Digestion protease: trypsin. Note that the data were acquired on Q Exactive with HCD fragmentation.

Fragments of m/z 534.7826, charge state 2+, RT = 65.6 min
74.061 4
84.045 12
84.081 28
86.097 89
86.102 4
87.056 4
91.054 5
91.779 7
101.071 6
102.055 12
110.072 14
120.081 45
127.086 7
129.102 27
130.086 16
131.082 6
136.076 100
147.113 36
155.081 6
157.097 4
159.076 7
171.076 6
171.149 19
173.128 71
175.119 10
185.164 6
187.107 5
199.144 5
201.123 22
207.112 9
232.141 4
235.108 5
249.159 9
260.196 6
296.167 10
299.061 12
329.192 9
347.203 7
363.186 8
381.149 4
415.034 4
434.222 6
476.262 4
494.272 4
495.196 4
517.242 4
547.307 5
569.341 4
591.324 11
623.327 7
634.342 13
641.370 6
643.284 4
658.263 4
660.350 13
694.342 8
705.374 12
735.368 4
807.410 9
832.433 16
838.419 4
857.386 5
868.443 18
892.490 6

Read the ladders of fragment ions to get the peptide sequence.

The precursor ion at m/z 534.7826 carries charge 2+, so its neutral mass is 1067.551 Da.

y series, reading in from the C-terminus, initial value water plus a proton (19.018):
y1 147.113: +128.095 = K
y3 363.186: +216.073 = a gap (could be D + T, or E + S, in either order)
y4 434.222: +71.036 = A
y5 547.307: +113.085 = L/I
y6 634.342: +87.035 = S
y7 705.374: +71.032 = A
y8 868.443: +163.069 = Y
From the end of the y ladder to the whole peptide (MH+): 200.11 = a gap (could be L/I + S, or T + V, in either order)

From these steps alone: <gap 200.11>YASLA<gap 216.073>K. Leu and Ile weigh the same, so both are written L.

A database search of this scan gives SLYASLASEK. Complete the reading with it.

200.11 Da is SL, whose residues add up to 200.116.
216.073 Da is SE, whose residues add up to 216.075.
Total: 1067.550 Da calculated, 1067.551 Da from the precursor.

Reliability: very strong, 99%
Labelled peaks:
147.113 y1 +K
363.186 y3 +SE
434.222 y4 +A
547.307 y5 +L
634.342 y6 +S
705.374 y7 +A
868.443 y8 +Y
201.123 b2 +SL
129.102 y1-H2O
130.086 y1-NH3
173.128 a2
131.082 int AS-CO
159.076 int AS
207.112 int YA-CO
235.108 int YA
84.045 Imm-E-H2O
84.081 Imm-K-NH3
86.097 Imm-L/I
102.055 Imm-E
136.076 Imm-Y